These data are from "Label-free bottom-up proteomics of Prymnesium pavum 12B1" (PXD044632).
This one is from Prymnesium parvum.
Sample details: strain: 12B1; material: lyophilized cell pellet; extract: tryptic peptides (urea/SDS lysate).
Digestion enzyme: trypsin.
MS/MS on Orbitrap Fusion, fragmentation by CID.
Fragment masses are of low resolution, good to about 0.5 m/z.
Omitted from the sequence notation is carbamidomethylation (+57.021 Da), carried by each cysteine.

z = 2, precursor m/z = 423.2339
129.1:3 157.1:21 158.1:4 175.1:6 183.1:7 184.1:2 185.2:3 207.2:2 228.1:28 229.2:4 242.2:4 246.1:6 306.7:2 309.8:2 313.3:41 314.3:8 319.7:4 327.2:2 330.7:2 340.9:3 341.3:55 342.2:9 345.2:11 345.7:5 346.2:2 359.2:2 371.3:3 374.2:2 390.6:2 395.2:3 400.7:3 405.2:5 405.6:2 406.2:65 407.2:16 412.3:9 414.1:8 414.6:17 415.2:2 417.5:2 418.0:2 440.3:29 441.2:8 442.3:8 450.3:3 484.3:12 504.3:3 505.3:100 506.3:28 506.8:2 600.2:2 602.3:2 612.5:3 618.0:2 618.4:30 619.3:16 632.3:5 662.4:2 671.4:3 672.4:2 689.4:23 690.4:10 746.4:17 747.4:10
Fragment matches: 175.1 [y1], 246.1 [y2], 406.2 [y3], 505.3 [y4], 618.4 [y5], 309.8 [y5^2], 689.4 [y6], 345.2 [y6^2], 746.4 [y7], 157.1 [b2], 228.1 [b3], 341.3 [b4], 440.3 [b5], 671.4 [b7], 129.1 [a2], 313.3 [a4], 412.3 [a5], 414.1 [precursor-H2O^2], 407.2 [y3 M+1], 441.2 [b5 M+1], 506.3 [y4 M+1], 619.3 [y5 M+1], 690.4 [y6 M+1], 747.4 [y7 M+1]
Call: VGALVCAR
Match probability: 99%
Other candidates: n/a
Modified residues: only the fixed ones | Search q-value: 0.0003 | Taxon: Prymnesium parvum | Order taken from the database: none